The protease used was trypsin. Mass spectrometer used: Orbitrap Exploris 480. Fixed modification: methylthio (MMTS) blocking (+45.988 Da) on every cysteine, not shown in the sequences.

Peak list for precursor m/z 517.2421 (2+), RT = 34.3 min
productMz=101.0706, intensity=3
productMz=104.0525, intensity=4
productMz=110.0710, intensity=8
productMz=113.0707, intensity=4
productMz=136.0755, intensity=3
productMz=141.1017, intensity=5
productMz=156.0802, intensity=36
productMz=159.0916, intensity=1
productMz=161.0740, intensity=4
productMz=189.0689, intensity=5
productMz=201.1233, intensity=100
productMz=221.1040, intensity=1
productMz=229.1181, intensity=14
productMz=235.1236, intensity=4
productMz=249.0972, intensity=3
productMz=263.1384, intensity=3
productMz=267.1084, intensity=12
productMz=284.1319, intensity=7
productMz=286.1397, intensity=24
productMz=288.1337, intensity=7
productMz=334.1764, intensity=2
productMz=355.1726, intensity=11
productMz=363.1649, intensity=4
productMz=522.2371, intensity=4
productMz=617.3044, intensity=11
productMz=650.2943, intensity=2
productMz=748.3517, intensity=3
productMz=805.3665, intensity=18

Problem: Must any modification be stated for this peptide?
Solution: None.

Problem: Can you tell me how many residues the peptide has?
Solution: The peptide is 9 residues long.

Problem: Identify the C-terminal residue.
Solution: Histidine, written H.

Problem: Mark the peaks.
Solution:
101.0706: immonium Q
104.0525: immonium M
110.0710: immonium H
136.0755: immonium Y
161.0740: int. GM-CO
189.0689: int. GM
201.1233: a2
229.1181: b2
263.1384: int. VY
267.1084: y2-NH3
284.1319: y2
286.1397: b3
334.1764: int. VYA
355.1726: y3
363.1649: int. YAQ
617.3044: y5
748.3517: y6
805.3665: y7

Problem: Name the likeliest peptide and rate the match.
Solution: DIGMVYAQH, probability 0.99

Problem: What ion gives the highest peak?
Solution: Peak at m/z 201.1233, assigned a2: the first 2 residues (DI), charge 1+, minus CO.

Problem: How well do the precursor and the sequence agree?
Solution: Error in ppm: -0.2 (calculated m/z 517.2422).

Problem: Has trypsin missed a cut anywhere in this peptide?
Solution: Count: 0.

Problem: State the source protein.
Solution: Vitellogenin (EOD39_12989, A0A662YPP2, Acipenser ruthenus), residues 191 to 199.